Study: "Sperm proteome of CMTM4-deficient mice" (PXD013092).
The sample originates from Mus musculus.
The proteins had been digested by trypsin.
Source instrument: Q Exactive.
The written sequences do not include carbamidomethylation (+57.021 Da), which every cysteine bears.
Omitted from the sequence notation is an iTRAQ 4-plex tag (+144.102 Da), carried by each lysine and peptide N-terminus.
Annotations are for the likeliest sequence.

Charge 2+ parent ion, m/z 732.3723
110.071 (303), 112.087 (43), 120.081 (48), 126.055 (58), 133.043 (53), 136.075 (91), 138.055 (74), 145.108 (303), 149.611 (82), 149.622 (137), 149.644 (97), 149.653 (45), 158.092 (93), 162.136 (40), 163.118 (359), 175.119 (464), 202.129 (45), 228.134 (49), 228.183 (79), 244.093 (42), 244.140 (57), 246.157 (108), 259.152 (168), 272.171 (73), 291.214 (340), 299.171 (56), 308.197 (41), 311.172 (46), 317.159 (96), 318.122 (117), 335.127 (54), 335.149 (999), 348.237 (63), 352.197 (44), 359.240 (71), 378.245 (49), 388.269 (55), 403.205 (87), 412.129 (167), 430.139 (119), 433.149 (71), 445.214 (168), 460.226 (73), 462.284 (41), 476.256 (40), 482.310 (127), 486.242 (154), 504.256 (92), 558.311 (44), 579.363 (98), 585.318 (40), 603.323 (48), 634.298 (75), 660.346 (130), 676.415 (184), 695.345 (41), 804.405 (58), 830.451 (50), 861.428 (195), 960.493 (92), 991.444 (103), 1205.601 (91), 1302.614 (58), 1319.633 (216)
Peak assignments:
immonium R-17	112.087
immonium C(cam)	133.043
cleaved tag	145.108
y(1)-17	158.092
y(1)	175.119
int(VGA)	228.134
b(1)	259.152
int(GAVA)	299.171
y(2)-17	318.122
y(2)	335.149
b(3)	403.205
y(3)-17	433.149
a(4)	476.256
b(4)-18	486.242
b(4)	504.256
b(5)-18	585.318
b(5)	603.323
y(5)	634.298
b(6)	660.346
y(7)	804.405
b(8)	830.451
y(8)	861.428
y(9)	960.493
y(12)	1205.601
Peptide: NSGTVGAVALDCR
Probability correct: 0.99
Mods: only the fixed ones | Molecular formula: C56[13C]3H102N19[15N]O21S | Theoretical neutral mass: 1462.7320 Da | Precursor mass error: -1.3 ppm | Bonds covered: 8 of 12 | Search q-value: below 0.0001 | Organism: Mus musculus | Observed mass: 1462.730 Da | Order not fixed by the main ion series: S2-G3, A7-V8, A9-D11